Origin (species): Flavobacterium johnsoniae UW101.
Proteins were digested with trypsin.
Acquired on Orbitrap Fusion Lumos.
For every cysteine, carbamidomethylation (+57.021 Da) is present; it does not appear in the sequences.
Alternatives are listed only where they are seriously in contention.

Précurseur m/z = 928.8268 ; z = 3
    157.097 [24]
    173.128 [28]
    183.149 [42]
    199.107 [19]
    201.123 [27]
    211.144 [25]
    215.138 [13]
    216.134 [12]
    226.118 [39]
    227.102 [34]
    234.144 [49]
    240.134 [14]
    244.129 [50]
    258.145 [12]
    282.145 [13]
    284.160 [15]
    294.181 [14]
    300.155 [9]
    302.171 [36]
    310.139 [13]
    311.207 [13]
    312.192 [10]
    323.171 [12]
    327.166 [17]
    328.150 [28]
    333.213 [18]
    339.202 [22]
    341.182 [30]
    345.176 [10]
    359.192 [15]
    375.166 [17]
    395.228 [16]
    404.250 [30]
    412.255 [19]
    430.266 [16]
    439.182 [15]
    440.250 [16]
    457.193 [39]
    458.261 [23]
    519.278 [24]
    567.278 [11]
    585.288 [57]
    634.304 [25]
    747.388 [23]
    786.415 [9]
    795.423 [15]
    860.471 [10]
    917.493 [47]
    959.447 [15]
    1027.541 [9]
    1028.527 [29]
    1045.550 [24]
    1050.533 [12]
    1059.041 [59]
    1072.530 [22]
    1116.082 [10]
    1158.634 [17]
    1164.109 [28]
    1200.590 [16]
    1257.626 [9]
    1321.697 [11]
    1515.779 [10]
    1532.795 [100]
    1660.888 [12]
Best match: GVSLTPLPETEKPNYIQGLIDDAVSK
Match probability: 99%
Elemental formula: C124H202N30O42
Calculated monoisotopic mass: 2783.4593 Da
Mass error: -0.3 ppm
Explained intensity: 85%
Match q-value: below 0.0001
Taxon: Flavobacterium johnsoniae
Order not fixed by the main ion series: G1-V2, L4-T5, P6-L7, P8-E11, P13-N14, S25-K26
Explained peaks:
157.10  b(2)
173.13  int(SL-CO)
183.15  int(PL-CO)
199.11  int(TP)
201.12  int(SL)
211.14  int(PL)
215.14  int(LT)
216.13  a(3)
226.12  b(3)-H2O
227.10  int(PE)
234.14  y(2)
240.13  int(EK-H2O)
244.13  b(3)
258.15  int(EK)
284.16  int(SLT-H2O)
294.18  int(LTP-H2O)
302.17  int(SLT)
310.14  int(PET-H2O)
312.19  int(LTP)
328.15  int(PET)
333.21  y(3)
339.20  b(4)-H2O
341.18  int(TEK-H2O)
359.19  int(TEK)
375.17  int(PNY)
404.25  y(4)
412.26  int(IQGL)
430.27  a(5)
440.25  b(5)-H2O
457.19  int(PETE)
458.26  b(5)
519.28  y(5)
585.29  int(PETEK)
634.30  y(6)
747.39  y(7)
860.47  y(8)
917.49  y(9)
1027.54  y(10)-H2O
1028.53  y(10)-NH3
1045.55  y(10)
1050.53  y(19)-NH3²⁺
1059.04  y(19)²⁺
1158.63  y(11)
1164.11  y(21)²⁺
1321.70  y(12)
1515.78  y(14)-NH3
1532.80  y(14)
1660.89  y(15)